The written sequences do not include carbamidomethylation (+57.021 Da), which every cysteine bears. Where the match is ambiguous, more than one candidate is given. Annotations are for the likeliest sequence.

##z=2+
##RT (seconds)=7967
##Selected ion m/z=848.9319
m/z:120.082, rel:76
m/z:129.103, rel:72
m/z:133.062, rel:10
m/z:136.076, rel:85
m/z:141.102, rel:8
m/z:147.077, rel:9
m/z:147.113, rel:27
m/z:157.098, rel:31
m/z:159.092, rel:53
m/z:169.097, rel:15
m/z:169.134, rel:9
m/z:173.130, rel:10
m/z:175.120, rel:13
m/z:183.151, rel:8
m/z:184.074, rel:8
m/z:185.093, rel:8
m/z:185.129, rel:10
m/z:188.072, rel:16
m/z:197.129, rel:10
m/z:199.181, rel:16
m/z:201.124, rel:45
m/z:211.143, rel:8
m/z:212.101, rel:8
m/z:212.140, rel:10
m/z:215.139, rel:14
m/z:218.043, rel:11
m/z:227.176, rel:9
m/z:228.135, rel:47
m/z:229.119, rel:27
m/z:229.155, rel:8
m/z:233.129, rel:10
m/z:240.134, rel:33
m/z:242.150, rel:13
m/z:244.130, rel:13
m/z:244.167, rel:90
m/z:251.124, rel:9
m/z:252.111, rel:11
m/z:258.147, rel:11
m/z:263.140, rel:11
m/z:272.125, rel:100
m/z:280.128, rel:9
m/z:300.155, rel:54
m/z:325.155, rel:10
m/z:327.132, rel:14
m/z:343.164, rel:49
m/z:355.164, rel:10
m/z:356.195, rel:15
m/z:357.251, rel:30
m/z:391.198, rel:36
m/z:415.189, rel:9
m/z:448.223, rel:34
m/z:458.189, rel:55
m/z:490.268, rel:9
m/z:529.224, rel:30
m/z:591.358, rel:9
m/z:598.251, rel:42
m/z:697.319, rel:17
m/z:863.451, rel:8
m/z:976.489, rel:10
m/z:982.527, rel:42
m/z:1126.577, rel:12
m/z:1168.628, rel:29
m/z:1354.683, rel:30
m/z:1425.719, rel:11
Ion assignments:
147.113: y1+
244.167: y2+
357.251: y3+
591.358: y5+
982.527: y8+
1168.628: y10+
1354.683: y12+
1425.719: y13+
272.125: b2+
343.164: b3+
458.189: b4+
529.224: b5+
129.103: y1-H2O+
325.155: b3-H2O+
598.251: b6-H2O+
697.319: b7-H2O+
244.130: a2+
183.151: LP-CO internal
185.129: IA internal
201.124: EV-CO internal
211.143: LP internal
229.119: EV internal
240.134: ASV-H2O internal
258.147: ASV internal
263.140: VY internal
300.155: IAD internal
136.076: imm Y
Best match: (+43.01)-DIADASVYEVYALPK
Assignment confidence: 0.85
PTMs: carbamylation on the N-terminus; Molecular formula: C77H117N17O26; Monoisotopic mass: 1695.8356 Da; Precursor error: +8.1 ppm; Explained intensity: 61%; Residues whose order the peaks leave open: D1-I2, S6-V7, Y8-V10, Y11-A12

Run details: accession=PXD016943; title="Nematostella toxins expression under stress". Sample organism: Nematostella vectensis. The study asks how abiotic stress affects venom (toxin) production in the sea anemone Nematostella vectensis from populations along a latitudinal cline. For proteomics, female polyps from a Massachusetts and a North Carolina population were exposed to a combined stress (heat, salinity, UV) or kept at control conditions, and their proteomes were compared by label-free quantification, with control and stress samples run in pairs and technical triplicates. Sample conditions: material: whole polyps (3 females pooled); strain: North Carolina population; treatment: control (20 °C, normal conditions). The protease used was trypsin. Data were collected with HCD fragmentation on Q Exactive.